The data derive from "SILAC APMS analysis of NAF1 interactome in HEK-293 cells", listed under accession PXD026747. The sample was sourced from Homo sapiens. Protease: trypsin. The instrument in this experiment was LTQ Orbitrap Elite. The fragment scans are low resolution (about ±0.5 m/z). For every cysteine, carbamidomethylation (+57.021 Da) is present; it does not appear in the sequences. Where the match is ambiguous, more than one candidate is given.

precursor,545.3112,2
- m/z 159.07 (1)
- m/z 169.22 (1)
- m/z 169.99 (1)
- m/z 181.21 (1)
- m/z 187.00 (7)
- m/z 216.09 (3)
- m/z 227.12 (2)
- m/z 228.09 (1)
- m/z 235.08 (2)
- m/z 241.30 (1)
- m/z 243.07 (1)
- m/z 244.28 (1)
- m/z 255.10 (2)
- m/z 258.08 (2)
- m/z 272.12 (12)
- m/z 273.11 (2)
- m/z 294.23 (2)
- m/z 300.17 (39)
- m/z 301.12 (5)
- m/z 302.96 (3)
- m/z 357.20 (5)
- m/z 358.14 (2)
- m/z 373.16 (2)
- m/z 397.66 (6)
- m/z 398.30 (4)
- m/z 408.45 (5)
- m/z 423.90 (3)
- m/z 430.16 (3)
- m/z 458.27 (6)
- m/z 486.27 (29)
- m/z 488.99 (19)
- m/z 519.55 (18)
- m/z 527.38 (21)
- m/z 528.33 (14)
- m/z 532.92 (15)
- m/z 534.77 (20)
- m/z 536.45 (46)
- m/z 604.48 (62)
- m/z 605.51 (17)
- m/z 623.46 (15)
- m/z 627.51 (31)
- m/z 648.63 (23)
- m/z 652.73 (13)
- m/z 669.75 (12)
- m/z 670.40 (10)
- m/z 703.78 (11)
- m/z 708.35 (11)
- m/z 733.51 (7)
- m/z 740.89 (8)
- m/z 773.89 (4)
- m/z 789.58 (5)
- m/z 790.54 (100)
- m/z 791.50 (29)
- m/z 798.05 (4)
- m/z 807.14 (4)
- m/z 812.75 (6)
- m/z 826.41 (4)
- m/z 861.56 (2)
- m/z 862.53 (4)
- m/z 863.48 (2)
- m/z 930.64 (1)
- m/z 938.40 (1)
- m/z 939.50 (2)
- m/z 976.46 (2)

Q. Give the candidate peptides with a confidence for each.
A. LWGEPVNLR(+6)
Reliability: 0.99

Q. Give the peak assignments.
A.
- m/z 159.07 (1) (unknown)
- m/z 169.22 (1) (unknown)
- m/z 169.99 (1) (unknown)
- m/z 181.21 (1) (y1)
- m/z 187.00 (7) (unknown)
- m/z 216.09 (3) (unknown)
- m/z 227.12 (2) (unknown)
- m/z 228.09 (1) (unknown)
- m/z 235.08 (2) (unknown)
- m/z 241.30 (1) (unknown)
- m/z 243.07 (1) (unknown)
- m/z 244.28 (1) (unknown)
- m/z 255.10 (2) (unknown)
- m/z 258.08 (2) (unknown)
- m/z 272.12 (12) (a2)
- m/z 273.11 (2) (unknown)
- m/z 294.23 (2) (unknown)
- m/z 300.17 (39) (b2)
- m/z 301.12 (5) (unknown)
- m/z 302.96 (3) (y5^2)
- m/z 357.20 (5) (b3)
- m/z 358.14 (2) (unknown)
- m/z 373.16 (2) (unknown)
- m/z 397.66 (6) (unknown)
- m/z 398.30 (4) (unknown)
- m/z 408.45 (5) (y3)
- m/z 423.90 (3) (unknown)
- m/z 430.16 (3) (unknown)
- m/z 458.27 (6) (a4)
- m/z 486.27 (29) (b4)
- m/z 488.99 (19) (y8^2)
- m/z 519.55 (18) (unknown)
- m/z 527.38 (21) (unknown)
- m/z 528.33 (14) (unknown)
- m/z 532.92 (15) (unknown)
- m/z 534.77 (20) (unknown)
- m/z 536.45 (46) (prec-H2O^2)
- m/z 604.48 (62) (y5)
- m/z 605.51 (17) (y5 iso1)
- m/z 623.46 (15) (unknown)
- m/z 627.51 (31) (unknown)
- m/z 648.63 (23) (unknown)
- m/z 652.73 (13) (unknown)
- m/z 669.75 (12) (unknown)
- m/z 670.40 (10) (unknown)
- m/z 703.78 (11) (unknown)
- m/z 708.35 (11) (unknown)
- m/z 733.51 (7) (y6)
- m/z 740.89 (8) (unknown)
- m/z 773.89 (4) (unknown)
- m/z 789.58 (5) (unknown)
- m/z 790.54 (100) (y7)
- m/z 791.50 (29) (y7 iso1)
- m/z 798.05 (4) (unknown)
- m/z 807.14 (4) (unknown)
- m/z 812.75 (6) (unknown)
- m/z 826.41 (4) (unknown)
- m/z 861.56 (2) (unknown)
- m/z 862.53 (4) (unknown)
- m/z 863.48 (2) (unknown)
- m/z 930.64 (1) (unknown)
- m/z 938.40 (1) (unknown)
- m/z 939.50 (2) (unknown)
- m/z 976.46 (2) (unknown)

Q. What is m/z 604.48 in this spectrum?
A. mz=604.48; ion=y5; description=the last 5 residues (PVNLR), charge 1+

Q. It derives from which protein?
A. Ubiquitin carboxyl-terminal hydrolase 9X (USP9X, Q93008), residues 1673 to 1681 (other genes whose proteins hold it: 1).

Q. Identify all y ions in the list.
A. y1, y3, y5, y6, y7 and y8.

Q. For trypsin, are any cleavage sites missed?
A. None were missed.